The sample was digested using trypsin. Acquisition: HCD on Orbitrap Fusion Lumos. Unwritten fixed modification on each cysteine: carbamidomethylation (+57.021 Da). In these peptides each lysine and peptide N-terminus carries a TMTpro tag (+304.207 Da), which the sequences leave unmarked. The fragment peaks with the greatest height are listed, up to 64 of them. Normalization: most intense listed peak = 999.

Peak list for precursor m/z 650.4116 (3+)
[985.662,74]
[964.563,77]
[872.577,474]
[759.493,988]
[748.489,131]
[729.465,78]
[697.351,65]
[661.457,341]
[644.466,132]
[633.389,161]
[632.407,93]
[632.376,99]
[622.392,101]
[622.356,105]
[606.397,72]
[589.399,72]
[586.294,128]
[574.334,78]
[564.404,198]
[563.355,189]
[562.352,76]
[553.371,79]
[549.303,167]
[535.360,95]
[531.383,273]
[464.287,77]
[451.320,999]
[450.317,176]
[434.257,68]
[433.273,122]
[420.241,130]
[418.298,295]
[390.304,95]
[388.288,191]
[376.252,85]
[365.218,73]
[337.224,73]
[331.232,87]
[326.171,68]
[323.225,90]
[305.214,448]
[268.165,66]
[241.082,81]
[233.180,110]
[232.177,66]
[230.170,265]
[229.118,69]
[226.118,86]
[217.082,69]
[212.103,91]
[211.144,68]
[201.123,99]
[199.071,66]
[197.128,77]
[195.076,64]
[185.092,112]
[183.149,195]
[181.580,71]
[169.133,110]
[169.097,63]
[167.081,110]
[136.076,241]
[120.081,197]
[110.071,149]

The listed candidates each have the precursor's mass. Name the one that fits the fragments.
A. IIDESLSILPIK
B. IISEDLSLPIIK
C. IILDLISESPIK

Candidate C: IILDLISESPIK. Tally of matched b and y ions: 6 for A, 4 for B and 12 for C.

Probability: 99%
Assigned peaks: 451.32: y1 | 564.40: y2 | 661.46: y3 | 331.23: y3 2+ | 748.49: y4 | 964.56: y6 | 418.30: b1 | 531.38: b2 | 644.47: b3 | 759.49: b4 | 872.58: b5 | 985.66: b6 | 390.30: a1 | 167.08: internal SP-H2O | 183.15: internal PI-CO | 185.09: internal SP | 199.07: internal SE-H2O | 201.12: internal IS | 211.14: internal PI | 217.08: internal SE | 229.12: internal LD | 305.21: cleaved tag